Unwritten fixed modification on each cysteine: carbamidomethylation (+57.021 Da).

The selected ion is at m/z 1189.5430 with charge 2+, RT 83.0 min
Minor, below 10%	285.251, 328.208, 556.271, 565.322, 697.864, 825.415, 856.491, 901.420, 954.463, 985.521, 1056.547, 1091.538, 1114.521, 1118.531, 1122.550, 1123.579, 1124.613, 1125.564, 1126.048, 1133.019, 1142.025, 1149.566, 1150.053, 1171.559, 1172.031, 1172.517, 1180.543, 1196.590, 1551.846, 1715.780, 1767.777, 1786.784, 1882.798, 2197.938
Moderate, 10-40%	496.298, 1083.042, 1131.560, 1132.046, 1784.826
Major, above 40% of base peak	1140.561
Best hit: DSSSLSSCTSGILEER(+6.02)S(+79.97)PAFR(+6.02)
Posterior probability: 99%
Modifications: a heavy SILAC label on R16, phosphorylation on S17 and a heavy SILAC label on R21
Chemical formula: C81[13C]12H153N28O40PS
Precursor mass error: +2.3 ppm
Backbone bonds with an ion: 9 of 20
Source protein: Cdc42 effector protein 4 (CDC42EP4, Q9H3Q1)
Precursor neutral mass: 2377.071 Da
Matched peaks:
| m/z | ion |
|---|---|
| 328.208 | y2 |
| 496.298 | y4 |
| 825.415 | y6 |
| 954.463 | y7 |
| 1196.590 | y9 |
| 901.420 | y15++ |
| 1132.046 | y20++ |
| 1715.780 | b16 |
| 1882.798 | b17 |
| 2197.938 | b20 |
| 565.322 | y5-H3PO4 |
| 856.491 | y7-H3PO4 |
| 985.521 | y8-H3PO4 |
| 1083.042 | y20-H3PO4++ |
| 1784.826 | b17-H3PO4 |
| 1140.561 | prec-H3PO4++ |
| 1180.543 | prec-H2O++ |

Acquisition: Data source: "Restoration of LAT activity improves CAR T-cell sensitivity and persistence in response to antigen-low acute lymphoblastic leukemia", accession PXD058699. The analysed material came from Homo sapiens. Sample details: strain: Jurkat (CD22BBz CAR clone) co-incubated with NALM6; material: cells; time: 15 min co-incubation; extract: phosphopeptides (TiO2 and Fe-NTA enrichment); fraction: high pH fraction 11. Digested with trypsin. Acquisition details: instrument Q Exactive HF-X, fragmentation HCD.